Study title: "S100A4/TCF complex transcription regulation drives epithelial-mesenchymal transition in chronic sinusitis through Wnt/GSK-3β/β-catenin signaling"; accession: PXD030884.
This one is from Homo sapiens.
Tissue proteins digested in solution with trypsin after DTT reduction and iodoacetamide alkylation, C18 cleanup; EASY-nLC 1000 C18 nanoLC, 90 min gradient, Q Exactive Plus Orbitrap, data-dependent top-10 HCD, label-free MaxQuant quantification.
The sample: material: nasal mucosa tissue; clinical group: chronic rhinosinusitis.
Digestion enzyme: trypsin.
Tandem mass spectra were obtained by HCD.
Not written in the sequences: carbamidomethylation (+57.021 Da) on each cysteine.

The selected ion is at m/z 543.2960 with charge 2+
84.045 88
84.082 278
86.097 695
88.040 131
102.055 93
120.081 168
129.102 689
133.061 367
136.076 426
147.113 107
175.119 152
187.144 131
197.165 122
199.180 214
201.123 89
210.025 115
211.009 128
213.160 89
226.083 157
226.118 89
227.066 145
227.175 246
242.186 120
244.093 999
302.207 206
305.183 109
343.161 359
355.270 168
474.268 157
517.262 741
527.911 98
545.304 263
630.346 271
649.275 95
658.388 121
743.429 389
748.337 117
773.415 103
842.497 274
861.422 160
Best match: DQVLIPDSAK, firm, 99%
Mods: none
Elemental formula: C47H80N12O17
Error: +0.9 ppm
Matched intensity: 64%
Bond coverage: 6 of 9
Protein: Periostin (POSTN, Q15063)
Protein positions: 362-371
Precursor neutral mass: 1084.577 Da
Termini: one end was not made by the enzyme
Order not shown by the fragments: D1-Q2, P6-D7, S8-A9
Peaks accounted for:
immonium Q-NH3	84.045
immonium K-NH3	84.082
immonium L/I	86.097
a(1)	88.040
y(1)-H2O	129.102
y(1)	147.113
LI-CO internal	199.180
y(2)-NH3	201.123
VL internal	213.160
b(2)-H2O	226.083
b(2)-NH3	227.066
LI internal	227.175
b(2)	244.093
y(3)	305.183
b(3)	343.161
y(5)	517.262
y(6)	630.346
y(7)	743.429
y(8)	842.497